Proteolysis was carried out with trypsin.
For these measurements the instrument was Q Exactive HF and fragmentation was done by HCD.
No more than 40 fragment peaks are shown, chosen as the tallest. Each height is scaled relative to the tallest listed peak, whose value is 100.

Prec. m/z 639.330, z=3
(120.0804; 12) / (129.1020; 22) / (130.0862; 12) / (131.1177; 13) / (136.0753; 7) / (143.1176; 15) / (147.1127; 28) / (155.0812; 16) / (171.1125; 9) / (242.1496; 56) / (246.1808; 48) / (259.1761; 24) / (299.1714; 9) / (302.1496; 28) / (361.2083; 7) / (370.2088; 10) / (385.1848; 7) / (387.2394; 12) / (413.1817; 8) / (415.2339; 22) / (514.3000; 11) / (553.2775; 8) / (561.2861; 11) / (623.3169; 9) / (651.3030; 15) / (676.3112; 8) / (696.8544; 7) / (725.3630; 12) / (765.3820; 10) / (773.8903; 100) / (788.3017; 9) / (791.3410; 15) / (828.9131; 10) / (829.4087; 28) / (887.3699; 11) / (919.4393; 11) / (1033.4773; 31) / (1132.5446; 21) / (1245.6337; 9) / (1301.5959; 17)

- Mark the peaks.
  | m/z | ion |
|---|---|
| 147.11 | y1 +K |
| 246.18 | y2 +V |
| 361.21 | y3 +D |
| 561.29 | y5 +AE |
| 676.31 | y6 +D |
| 791.34 | y7 +D |
| 919.44 | y8 +K |
| 1033.48 | y9 +N |
| 1132.54 | y10 +V |
| 1245.63 | y11 +L |
| 623.32 | y11++ |
| 696.85 | y12++ +F |
| 725.36 | y13++ +G |
| 773.89 | y14++ +P |
| 242.15 | b3 +AGL |
| 370.21 | b4 +Q |
| 129.10 | y1-H2O |
| 130.09 | y1-NH3 |
| 765.38 | y14-NH3++ |
| 828.91 | y15-H2O++ |
| 829.41 | y15-NH3++ |
| 143.12 | internal GL-CO |
| 155.08 | internal PG |
| 171.11 | internal GL |
| 299.17 | internal GLQ |
| 302.15 | internal PGF |
| 415.23 | internal PGFL |
| 514.30 | internal PGFLV |
| 120.08 | imm(F) |

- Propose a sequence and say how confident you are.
  AGLQPGFLVNKDDAEDVK
Assignment confidence: 99%
Close rivals: -

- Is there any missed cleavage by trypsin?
  The count is 1, after K11.

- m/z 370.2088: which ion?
  The ion b4 accounts for m/z 370.2088: the first 4 residues (AGLQ), charge 1+.